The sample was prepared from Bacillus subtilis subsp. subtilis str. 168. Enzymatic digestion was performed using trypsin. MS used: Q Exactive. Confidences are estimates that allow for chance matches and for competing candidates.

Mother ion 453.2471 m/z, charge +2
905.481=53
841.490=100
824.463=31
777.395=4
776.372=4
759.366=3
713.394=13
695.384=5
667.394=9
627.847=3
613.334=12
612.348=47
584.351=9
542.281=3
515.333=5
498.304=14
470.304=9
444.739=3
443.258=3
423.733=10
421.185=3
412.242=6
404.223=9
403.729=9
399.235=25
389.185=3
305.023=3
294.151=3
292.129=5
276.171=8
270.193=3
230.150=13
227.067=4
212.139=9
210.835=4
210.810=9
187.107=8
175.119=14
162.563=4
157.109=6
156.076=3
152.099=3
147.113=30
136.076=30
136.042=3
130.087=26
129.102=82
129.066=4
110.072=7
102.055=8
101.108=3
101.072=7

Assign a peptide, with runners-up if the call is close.
RLEVNM(ox)K (very strong, 99%)

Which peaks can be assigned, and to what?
{"immonium K": 101.108, "immonium E": 102.055, "y1-H2O": 129.102, "y1-NH3": 130.087, "y1": 147.113, "y2-CH4SO": 230.150, "b2": 270.193, "y2": 294.151, "b3": 399.235, "precursor-NH3++": 444.739, "b4": 498.304, "a5": 584.351, "b5": 612.348, "b6-CH4SO": 695.384}

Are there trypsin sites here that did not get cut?
1 altogether: after R1.

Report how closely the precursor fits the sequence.
Calculation gives m/z 453.2473, hence an error of -0.4 ppm.

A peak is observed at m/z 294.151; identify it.
The m/z 294.151 peak is y2, meaning the last 2 residues (MK), charge 1+.

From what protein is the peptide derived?
Adenylate kinase (adk, P16304), residues 171 to 177.